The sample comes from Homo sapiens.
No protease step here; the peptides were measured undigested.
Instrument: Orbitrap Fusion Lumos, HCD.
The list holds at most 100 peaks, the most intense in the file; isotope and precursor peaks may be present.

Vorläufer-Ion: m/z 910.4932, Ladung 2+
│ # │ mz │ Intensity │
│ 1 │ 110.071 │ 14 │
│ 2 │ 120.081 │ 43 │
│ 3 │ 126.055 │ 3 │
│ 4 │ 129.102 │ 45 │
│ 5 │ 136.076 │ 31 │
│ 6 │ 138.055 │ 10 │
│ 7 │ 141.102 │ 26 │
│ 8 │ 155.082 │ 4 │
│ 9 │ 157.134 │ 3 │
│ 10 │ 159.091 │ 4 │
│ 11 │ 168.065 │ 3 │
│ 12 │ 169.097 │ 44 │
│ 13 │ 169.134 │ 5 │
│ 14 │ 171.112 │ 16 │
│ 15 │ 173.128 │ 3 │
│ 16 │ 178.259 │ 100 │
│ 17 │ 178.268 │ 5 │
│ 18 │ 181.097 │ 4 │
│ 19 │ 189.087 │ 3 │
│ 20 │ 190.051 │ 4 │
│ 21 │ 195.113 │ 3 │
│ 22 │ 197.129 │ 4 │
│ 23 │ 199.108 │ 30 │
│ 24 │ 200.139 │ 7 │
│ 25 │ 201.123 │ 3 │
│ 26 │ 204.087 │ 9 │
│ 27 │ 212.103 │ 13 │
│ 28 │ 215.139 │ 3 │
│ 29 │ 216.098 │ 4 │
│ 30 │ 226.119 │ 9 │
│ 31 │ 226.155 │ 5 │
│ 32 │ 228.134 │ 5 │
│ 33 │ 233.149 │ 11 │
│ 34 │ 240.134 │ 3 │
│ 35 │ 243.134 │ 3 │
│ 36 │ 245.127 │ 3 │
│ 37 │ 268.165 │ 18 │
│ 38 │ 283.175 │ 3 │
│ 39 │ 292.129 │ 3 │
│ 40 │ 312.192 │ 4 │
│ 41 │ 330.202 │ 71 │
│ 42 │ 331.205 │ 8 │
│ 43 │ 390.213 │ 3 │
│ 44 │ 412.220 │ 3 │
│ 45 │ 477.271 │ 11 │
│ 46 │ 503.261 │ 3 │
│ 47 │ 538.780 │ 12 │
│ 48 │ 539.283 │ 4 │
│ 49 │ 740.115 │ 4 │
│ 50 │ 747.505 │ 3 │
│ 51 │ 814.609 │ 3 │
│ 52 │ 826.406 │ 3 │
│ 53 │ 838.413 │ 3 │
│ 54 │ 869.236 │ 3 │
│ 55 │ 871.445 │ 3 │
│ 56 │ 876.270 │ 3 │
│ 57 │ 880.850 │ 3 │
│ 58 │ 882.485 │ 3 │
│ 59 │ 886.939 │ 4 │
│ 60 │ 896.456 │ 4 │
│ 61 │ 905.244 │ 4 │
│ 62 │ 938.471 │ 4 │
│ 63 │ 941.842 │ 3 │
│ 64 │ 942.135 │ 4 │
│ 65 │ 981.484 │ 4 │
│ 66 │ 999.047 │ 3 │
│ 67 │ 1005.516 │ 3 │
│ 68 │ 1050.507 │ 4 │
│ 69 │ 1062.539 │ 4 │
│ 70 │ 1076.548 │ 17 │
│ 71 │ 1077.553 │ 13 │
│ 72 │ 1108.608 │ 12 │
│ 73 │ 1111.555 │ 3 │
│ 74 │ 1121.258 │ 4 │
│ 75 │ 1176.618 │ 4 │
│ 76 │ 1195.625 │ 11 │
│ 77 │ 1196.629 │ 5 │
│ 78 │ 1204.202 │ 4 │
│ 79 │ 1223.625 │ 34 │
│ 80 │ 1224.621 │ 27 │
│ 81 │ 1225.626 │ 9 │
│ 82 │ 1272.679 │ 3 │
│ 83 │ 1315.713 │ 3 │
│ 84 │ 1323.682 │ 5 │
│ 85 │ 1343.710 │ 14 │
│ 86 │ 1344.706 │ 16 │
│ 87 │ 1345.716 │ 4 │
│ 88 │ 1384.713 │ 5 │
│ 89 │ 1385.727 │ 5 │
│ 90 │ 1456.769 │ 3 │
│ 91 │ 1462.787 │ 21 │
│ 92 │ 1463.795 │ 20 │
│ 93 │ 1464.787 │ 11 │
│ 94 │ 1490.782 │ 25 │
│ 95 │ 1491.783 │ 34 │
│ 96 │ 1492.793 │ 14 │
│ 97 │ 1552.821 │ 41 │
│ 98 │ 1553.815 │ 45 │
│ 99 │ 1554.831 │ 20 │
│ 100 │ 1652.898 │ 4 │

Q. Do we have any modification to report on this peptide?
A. No modification to report.

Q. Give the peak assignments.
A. 233.149 (y2 +TL), 330.202 (y3 +P), 477.271 (y4 +F), 1108.608 (y10), 1384.713 (y12 +FE), 1552.821 (y14 +PA), 169.097 (b2 +AP), 268.165 (b3 +V), 1272.679 (b12), 1343.710 (b13 +A), 1490.782 (b14 +F), 215.139 (y2-H2O), 312.192 (y3-H2O), 141.102 (a2), 1315.713 (a13), 1462.787 (a14), 120.081 (imm. F), 331.205 (y3 iso1), 1344.706 (b13 iso1), 1345.716 (b13 iso2), 1385.727 (y12 iso1), 1463.795 (a14 iso1), 1464.787 (a14 iso2), 1491.783 (b14 iso1), 1492.793 (b14 iso2), 1553.815 (y14 iso1), 1554.831 (y14 iso2)

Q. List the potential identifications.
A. APVPAFEGRSFLAFPTL
Probability correct: 0.98

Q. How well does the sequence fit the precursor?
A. The calculated value is m/z 910.4907, and the resulting error is +2.7 ppm.

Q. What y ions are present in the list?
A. y2, y3, y4, y10, y12 and y14.

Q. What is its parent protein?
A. Agrin (AGRN, O00468), residues 1372 to 1388.

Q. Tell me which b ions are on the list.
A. b2, b3, b12, b13 and b14.